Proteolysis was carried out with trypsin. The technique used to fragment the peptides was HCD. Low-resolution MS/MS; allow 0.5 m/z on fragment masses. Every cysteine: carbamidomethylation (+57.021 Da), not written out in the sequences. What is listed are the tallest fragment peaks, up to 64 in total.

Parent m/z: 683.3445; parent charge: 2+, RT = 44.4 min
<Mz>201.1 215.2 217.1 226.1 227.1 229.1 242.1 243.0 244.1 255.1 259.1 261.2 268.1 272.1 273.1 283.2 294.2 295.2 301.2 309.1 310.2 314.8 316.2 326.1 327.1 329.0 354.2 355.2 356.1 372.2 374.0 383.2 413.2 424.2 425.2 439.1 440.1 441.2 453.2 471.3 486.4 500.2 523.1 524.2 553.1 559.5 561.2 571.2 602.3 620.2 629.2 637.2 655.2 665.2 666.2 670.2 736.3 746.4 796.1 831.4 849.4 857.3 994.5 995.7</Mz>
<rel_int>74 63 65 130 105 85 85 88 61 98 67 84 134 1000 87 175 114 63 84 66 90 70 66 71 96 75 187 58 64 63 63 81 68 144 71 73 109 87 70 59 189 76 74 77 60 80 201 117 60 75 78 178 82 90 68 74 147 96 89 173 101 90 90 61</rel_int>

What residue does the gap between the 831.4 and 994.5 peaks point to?
Subtraction gives 163.1, which matches the residue mass of tyrosine (Y) (163.1).

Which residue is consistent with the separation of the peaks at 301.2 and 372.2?
That is a gap of 71.0, so it matches alanine (A) (residue mass 71.0).

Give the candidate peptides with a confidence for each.
ENGAYFIAIDPR [0.99]

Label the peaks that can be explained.
272.1 y2 +PR | 500.2 y4 +ID | 571.2 y5 +A | 831.4 y7 +FI | 994.5 y8 +Y | 301.2 b3 +ENG | 372.2 b4 +A | 255.1 y2-NH3 | 226.1 b2-H2O | 283.2 b3-H2O | 354.2 b4-H2O | 665.2 b6-NH3 | 849.4 b8-NH3